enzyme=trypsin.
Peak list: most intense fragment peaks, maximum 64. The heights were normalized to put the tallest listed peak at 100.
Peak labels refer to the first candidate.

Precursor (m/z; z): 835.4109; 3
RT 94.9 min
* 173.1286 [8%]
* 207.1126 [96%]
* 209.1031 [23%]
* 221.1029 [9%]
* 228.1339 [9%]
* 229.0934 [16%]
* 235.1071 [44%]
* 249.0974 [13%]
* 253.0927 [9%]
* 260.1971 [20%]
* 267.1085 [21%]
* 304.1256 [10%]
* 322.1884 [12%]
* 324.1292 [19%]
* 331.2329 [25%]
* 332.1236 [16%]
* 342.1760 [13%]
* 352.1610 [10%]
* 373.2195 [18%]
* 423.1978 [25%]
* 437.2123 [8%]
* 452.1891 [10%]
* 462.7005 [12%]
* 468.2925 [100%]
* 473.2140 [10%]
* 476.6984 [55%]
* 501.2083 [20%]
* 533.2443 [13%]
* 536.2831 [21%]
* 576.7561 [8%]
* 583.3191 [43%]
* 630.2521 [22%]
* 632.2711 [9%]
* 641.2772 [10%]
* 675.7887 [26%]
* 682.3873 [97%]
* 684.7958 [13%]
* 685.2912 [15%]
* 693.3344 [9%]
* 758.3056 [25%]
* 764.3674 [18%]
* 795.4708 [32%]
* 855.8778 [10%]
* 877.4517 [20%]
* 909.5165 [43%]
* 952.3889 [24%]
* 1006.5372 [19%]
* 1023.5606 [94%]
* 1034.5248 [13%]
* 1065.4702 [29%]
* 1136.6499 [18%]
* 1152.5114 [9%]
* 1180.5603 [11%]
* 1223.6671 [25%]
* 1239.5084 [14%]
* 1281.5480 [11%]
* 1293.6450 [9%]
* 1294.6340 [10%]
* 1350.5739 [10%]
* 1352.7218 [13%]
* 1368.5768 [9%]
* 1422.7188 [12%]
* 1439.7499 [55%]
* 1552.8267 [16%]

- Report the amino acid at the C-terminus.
  K (lysine).

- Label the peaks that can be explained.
  y2 = 260.1971, y3 = 331.2329, y4 = 468.2925, y5 = 583.3191, y6 = 682.3873, y7 = 795.4708, y8 = 909.5165, y9 = 1023.5606, y10 = 1136.6499, y11 = 1223.6671, y12 = 1352.7218, y13 = 1439.7499, y14 = 1552.8267, b2 = 235.1071, b4 = 501.2083, b5 = 630.2521, b6 = 758.3056, b7 = 952.3889, b7^2+ = 476.6984, b8 = 1065.4702, b8^2+ = 533.2443, b9 = 1152.5114, b9^2+ = 576.7561, b10 = 1281.5480, b10^2+ = 641.2772, b11 = 1368.5768, b11^2+ = 684.7958, y9-NH3 = 1006.5372, y13-NH3 = 1422.7188, b10-H2O^2+ = 632.2711, b11-H2O = 1350.5739, b11-H2O^2+ = 675.7887, a2 = 207.1126, a4 = 473.2140, int(HA) = 209.1031, int(IN) = 228.1339, int(NN) = 229.0934, int(EH-H2O) = 249.0974, int(DH) = 253.0927, int(EH) = 267.1085, int(HAI) = 322.1884, int(DHA) = 324.1292, int(INN) = 342.1760, int(VDH) = 352.1610, int(VDHA) = 423.1978, int(DHAI) = 437.2123, int(EQH(cam)) = 452.1891, b11^2+ 13C = 685.2912

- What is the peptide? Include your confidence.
  AYEHEQH(cam)ISESINNIVDHAIK (90%)

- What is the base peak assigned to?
  It is y4 at m/z 468.2925: the last 4 residues (HAIK), charge 1+.

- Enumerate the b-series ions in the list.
  b2, b4, b5, b6, b7, b8, b9, b10 and b11.

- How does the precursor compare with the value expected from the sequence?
  The calculated m/z comes out at 835.4103, for an error of +0.7 ppm.